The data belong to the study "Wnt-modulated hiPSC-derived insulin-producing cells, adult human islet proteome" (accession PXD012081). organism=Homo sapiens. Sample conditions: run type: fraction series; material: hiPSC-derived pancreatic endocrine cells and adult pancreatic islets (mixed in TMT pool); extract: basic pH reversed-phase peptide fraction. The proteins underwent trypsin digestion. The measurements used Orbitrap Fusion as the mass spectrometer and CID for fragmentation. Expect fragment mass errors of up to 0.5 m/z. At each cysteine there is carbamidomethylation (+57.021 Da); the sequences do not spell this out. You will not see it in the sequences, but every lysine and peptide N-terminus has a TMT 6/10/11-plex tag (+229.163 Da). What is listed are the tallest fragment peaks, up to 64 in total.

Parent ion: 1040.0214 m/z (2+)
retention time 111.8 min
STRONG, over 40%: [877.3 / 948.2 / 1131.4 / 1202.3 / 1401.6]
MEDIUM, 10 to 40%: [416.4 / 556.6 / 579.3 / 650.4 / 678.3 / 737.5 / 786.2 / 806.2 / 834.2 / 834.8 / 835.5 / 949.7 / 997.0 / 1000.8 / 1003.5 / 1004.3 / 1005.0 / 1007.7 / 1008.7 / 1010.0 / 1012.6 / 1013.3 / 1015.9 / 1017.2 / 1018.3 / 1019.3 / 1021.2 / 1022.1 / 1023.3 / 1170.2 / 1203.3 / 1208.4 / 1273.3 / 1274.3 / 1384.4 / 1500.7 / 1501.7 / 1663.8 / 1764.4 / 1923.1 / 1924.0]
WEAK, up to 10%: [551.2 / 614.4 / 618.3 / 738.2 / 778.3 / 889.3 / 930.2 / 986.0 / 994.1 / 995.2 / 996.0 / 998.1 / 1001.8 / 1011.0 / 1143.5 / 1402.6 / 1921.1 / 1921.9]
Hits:
  GEYVQAAPYYEQYLR	confident, 99%
PTMs: only the fixed ones | Calculated mass: 2078.0312 Da | Share of listed intensity explained: 53% | Backbone bonds with an ion: 7 of 14 | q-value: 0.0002 | From protein: Tetratricopeptide repeat protein 28 (TTC28, Q96AY4) | Taxon: Homo sapiens | Residues whose order the peaks leave open: G1-E2, P8-Y9, Y10-R15
Interpreted peaks:
- 416.4: b2
- 551.2: a3
- 579.3: y4 or b3
- 678.3: b4
- 778.3: a5
- 806.2: b5
- 877.3: b6
- 948.2: b7
- 1131.4: y8
- 1202.3: y9
- 1203.3: y9 M+1
- 1208.4: b9
- 1273.3: y10
- 1274.3: y10 M+1
- 1401.6: y11
- 1402.6: y11 M+1
- 1500.7: y12
- 1501.7: y12 M+1
- 1663.8: y13